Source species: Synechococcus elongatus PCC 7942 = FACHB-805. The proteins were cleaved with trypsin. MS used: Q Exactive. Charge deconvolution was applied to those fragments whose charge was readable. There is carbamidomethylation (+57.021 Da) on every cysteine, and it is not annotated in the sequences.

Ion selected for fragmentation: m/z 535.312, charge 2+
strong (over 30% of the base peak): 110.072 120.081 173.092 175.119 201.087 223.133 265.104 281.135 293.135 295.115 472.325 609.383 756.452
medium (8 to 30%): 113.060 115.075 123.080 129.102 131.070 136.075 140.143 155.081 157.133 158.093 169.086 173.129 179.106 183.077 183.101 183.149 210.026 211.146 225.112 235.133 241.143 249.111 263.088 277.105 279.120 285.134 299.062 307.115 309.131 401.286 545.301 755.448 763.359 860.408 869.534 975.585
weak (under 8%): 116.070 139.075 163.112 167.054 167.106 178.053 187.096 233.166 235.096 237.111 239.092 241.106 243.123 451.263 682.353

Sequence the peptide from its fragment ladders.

Precursor m/z 535.312, charge 2+, neutral mass 1068.609 Da.

y series from the C-terminal end, starting value H2O + H+ (19.018):
y1 175.119: +156.101 = R
y3 401.286: +226.167 = a mass that would fit L/I + L/I
y4 472.325: +71.039 = A
y5 609.383: +137.058 = H
y6 756.452: +147.069 = F
y7 869.534: +113.082 = L/I
MH+ minus the last y ion: 200.08 = a gap that may be A + E (this step gives no order)

Together the steps give <200.08>LFHA<226.167>R, with each open stretch written as its mass. I and L are not distinguished.

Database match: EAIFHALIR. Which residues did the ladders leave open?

EA accounts for the 200.08 gap (calc. 200.080).
LI accounts for the 226.167 gap (calc. 226.168).
Total: 1068.608 Da calculated, 1068.609 Da from the precursor.

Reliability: 99%
Ions assigned: 201.087: b2+, 756.452: y6+, 609.383: y5+, 472.325: y4+, 120.081: imm F, 175.119: y1+, 110.072: imm H, 173.092: a2+, 285.134: int FH, 183.077: b2-H2O+, 158.093: y1-NH3+, 869.534: y7+, 401.286: y3+